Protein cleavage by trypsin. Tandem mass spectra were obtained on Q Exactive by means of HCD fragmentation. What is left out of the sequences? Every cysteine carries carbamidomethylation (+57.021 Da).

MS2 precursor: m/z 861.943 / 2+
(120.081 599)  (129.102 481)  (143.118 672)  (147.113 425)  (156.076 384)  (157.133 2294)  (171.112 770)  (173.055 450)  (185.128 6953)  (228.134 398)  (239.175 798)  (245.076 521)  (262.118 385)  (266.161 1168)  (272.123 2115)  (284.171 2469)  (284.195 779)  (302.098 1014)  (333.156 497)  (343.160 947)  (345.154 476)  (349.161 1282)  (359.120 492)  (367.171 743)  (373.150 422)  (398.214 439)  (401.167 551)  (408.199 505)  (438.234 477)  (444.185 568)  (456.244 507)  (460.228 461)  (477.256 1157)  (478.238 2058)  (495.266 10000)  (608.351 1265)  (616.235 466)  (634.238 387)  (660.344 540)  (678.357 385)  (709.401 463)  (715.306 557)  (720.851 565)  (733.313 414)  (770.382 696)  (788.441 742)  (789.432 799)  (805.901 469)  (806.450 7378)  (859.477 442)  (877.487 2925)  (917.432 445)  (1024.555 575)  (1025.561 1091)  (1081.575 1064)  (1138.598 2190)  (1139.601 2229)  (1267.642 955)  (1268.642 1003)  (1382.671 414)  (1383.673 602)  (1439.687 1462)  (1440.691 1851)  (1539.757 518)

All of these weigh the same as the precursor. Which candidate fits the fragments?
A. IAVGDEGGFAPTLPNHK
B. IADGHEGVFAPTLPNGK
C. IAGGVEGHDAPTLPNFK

IAVGDEGGFAPTLPNHK (A). Matched fragment ions of the b and y series: 18 for A, 2 for B and 3 for C.

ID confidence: very strong, 99%
Identified fragments: 495.266: y4+, 806.450: y7+, 185.128: b2+, 877.487: y8+, 284.171: y2+, 157.133: a2+, 1139.601: y11+ M+1, 1138.598: y11+, 272.123: int. VGD, 478.238: y4-NH3+, 1440.691: y14+ M+1, 1439.687: y14+, 349.161: int. PNH, 608.351: y5+, 266.161: y2-H2O+, 477.256: y4-H2O+, 1081.575: y10+, 302.098: int. GDE, 1268.642: y12+ M+1, 1267.642: y12+, 343.160: int. AVGD, 284.195: b3+, 171.112: int. AV, 788.441: y7-H2O+, 143.118: int. AV-CO, 1383.673: y13+ M+1, 120.081: Imm-F, 1024.555: y9+, 401.167: int. VGDE, 660.344: int. PTLPNH, 245.076: int. DE, 456.244: b5+, 333.156: int. GGFA, 359.120: int. GDEG, 129.102: y1-H2O+, 438.234: b5-H2O+, 709.401: y6+, 173.055: int. GD, 917.432: b10+, 859.477: y8-H2O+, 398.214: y3+, 147.113: y1+, 1382.671: y13+, 228.134: int. AVG, 262.118: int. GGF